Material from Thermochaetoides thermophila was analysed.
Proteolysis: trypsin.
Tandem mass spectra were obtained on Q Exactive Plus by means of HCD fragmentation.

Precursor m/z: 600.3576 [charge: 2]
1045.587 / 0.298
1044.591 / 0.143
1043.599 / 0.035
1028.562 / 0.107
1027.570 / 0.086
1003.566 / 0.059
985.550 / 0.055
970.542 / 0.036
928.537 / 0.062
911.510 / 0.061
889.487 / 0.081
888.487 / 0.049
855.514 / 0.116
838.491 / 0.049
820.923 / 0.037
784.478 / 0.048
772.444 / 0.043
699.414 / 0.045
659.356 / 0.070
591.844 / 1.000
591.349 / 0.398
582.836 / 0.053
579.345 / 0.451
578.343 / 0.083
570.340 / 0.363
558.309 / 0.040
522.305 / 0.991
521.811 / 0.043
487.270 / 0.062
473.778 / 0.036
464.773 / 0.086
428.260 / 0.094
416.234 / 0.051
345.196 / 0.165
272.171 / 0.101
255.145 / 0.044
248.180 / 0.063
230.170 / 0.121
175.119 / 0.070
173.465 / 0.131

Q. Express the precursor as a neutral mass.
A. Using (m/z − 1.00728) × 2, the mass is 1198.701 Da.

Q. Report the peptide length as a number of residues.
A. 9 residues in total.

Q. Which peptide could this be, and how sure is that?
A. (tmt)-DAAATIRPR
Reliability: 99%
Other possibilities: nothing close

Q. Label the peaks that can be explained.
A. 591.844 = parent-NH3 2+, 591.349 = parent-H2O 2+, 345.196 = b1, 230.170 = whole tag, 855.514 = y8, 272.171 = y2, 428.260 = y8 2+, 464.773 = b7 2+, 175.119 = y1, 659.356 = b5, 487.270 = b3, 928.537 = b7, 911.510 = b7-NH3, 416.234 = b2, 838.491 = y8-NH3, 784.478 = y7, 255.145 = y2-NH3, 772.444 = b6, 558.309 = b4

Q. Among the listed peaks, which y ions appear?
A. y1, y2, y7 and y8.

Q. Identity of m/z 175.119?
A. m/z 175.119 is assigned as y1, that is, the last residue (R), charge 1+.